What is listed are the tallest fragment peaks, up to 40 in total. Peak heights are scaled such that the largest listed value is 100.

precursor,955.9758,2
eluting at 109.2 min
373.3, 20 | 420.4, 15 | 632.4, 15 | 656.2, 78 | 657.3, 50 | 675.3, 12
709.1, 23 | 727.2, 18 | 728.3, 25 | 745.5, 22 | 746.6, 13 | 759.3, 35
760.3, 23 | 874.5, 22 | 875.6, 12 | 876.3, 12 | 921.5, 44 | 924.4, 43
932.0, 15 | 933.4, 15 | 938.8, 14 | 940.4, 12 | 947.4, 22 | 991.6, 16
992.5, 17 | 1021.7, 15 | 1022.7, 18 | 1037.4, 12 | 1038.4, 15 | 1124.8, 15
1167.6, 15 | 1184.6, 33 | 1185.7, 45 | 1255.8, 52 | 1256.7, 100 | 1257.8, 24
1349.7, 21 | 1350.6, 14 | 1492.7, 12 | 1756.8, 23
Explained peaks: 373.3 is y3 +C(cam)GH, 656.2 is y5 +PW, 727.2 is y6 +A, 1037.4 is y8 +FY, 420.4 is b1 +(tmtpro)-D, 632.4 is b3 +VL, 745.5 is b4 +I, 874.5 is b5 +E, 1021.7 is b6 +F, 1184.6 is b7 +Y, 1255.8 is b8 +A, 875.6 is b5 isotope
Sequence: (tmtpro)-DVLIEFYAPWC(cam)GH, 0.99
Chemical formula: C84[13C]7H128N18[15N]2O23S
Calculated monoisotopic mass: 1909.9357 Da
Error: +0.7 ppm
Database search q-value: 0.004
Cleavage: one end was not made by the enzyme

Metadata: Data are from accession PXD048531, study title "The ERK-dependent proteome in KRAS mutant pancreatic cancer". The biological source of the sample is Homo sapiens. Recorded for this sample: material: cultured cells; health: pancreatic ductal adenocarcinoma (KRAS mutant); extract: total peptides (global proteome); multiplexed conditions: SCH772984 1 uM vs vehicle (DMSO), 1 h and 24 h; fraction: 8. Peptides were produced with trypsin as the protease. Instrument used: Orbitrap Fusion Lumos. Fragmentation used: CID. MS2 resolution: low (0.5 m/z tolerance).